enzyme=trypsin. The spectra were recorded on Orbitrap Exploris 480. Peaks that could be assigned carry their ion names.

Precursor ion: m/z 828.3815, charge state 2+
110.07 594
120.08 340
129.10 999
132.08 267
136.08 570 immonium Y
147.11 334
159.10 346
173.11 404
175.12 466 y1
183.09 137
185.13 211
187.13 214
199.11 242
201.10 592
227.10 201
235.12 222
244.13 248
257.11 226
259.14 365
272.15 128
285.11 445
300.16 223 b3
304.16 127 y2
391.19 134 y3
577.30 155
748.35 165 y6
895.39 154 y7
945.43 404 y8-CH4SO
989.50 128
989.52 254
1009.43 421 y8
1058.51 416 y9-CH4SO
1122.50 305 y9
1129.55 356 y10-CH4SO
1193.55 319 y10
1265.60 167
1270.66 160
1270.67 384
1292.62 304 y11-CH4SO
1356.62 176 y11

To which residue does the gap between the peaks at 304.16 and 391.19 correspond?
Taking the difference yields 87.03, in agreement with serine (S), residue mass 87.03.

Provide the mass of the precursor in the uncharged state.
(m/z − 1.00728) × 2 = 1654.748 Da.

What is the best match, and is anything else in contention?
{"EAVYALNM(+15.99)EDISER": "very strong"}